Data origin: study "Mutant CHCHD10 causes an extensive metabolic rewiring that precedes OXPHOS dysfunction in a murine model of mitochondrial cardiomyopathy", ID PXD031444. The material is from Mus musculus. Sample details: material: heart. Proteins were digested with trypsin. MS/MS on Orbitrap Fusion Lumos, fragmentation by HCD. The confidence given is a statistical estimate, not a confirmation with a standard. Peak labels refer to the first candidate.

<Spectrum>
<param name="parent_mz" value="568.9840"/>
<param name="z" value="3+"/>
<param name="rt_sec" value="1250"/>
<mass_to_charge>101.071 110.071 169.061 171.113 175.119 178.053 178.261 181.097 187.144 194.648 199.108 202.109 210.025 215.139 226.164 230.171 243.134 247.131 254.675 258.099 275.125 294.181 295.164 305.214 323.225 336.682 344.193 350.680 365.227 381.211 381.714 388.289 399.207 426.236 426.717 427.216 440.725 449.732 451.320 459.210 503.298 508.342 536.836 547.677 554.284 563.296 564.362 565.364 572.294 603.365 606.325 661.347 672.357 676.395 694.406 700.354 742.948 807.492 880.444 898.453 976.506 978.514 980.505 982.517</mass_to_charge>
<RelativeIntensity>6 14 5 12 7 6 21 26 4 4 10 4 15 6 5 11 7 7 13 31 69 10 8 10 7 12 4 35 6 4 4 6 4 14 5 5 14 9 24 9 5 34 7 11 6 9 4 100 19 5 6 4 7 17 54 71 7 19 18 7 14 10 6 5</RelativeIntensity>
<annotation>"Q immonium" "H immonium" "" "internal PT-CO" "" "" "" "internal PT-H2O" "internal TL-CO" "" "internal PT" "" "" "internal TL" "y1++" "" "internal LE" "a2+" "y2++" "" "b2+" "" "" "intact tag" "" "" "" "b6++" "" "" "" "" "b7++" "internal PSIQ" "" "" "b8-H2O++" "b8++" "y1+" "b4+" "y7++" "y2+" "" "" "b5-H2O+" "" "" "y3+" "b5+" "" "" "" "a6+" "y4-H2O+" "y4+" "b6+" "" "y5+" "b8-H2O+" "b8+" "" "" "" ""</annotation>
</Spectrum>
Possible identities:
#1 HHPSIQPTLEGGK[+304.2071] (0.99)
Chemical formula: C69[13C]7H122N20[15N]2O22
Theoretical neutral mass: 1703.9280 Da
Error: +1.3 ppm
Matched intensity: 72%
From protein: Electron transfer flavoprotein-ubiquinone oxidoreductase, mitochondrial (Etfdh, Q921G7)
Protein's organism: Mus musculus
Order taken from the database: P3-S4